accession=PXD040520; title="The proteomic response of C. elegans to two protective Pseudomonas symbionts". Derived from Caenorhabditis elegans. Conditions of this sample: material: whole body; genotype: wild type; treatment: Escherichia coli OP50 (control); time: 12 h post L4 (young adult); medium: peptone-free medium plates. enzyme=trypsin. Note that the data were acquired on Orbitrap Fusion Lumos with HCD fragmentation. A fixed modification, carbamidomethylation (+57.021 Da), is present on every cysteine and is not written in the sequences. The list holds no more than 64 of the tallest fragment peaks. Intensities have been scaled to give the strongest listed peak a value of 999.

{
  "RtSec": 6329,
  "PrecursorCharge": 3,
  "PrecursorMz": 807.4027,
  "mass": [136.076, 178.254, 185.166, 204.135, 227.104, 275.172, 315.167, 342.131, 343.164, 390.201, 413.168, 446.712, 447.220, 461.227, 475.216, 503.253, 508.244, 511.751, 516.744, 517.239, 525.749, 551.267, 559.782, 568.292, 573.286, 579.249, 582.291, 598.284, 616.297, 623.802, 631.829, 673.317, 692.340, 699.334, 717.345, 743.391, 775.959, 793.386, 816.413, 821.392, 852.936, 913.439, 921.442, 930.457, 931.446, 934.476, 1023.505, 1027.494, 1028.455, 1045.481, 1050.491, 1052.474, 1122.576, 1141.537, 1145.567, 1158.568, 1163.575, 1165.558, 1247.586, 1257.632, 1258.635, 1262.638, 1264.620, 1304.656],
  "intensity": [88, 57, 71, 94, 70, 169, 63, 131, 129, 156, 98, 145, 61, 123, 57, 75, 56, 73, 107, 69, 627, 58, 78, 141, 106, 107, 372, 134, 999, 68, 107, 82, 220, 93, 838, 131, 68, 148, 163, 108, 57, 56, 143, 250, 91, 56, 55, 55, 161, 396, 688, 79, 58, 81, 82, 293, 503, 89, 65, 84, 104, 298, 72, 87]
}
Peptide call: TGPEGHITQELVLDNVTPEDAGK
Probability: 99%
Modified residues: none; Chemical formula: C103H166N28O39; Theoretical neutral mass: 2419.1867 Da; Bond coverage: 15 of 22; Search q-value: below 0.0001; Protein match: Muscle M-line assembly protein unc-89 (unc-89, O01761); Species: Caenorhabditis elegans; Precursor neutral mass: 2419.186 Da; Order not fixed by the main ion series: T1-H6, P18-E19, G22-K23
Fragment assignments: [(204.135, "y2"), (227.104, "int PE"), (275.172, "y3"), (315.167, "int NVT"), (342.131, "int PED"), (343.164, "int LDN"), (390.201, "y4"), (413.168, "int PEDA"), (461.227, "b9 2+"), (516.744, "b10-H2O 2+"), (517.239, "b10-NH3 2+"), (525.749, "b10 2+"), (573.286, "b11-H2O 2+"), (579.249, "b6"), (582.291, "b11 2+"), (598.284, "y6-H2O"), (616.297, "y6"), (631.829, "b12 2+"), (692.340, "b7"), (699.334, "y7-H2O"), (717.345, "y7"), (793.386, "b8"), (816.413, "y8"), (913.439, "y9-NH3"), (921.442, "b9"), (930.457, "y9"), (1028.455, "y10-NH3"), (1045.481, "y10"), (1050.491, "b10"), (1122.576, "y21-H2O 2+"), (1141.537, "y11-NH3"), (1145.567, "b11-H2O"), (1158.568, "y11"), (1163.575, "b11"), (1257.632, "y12"), (1258.635, "y12 M+1"), (1262.638, "b12")]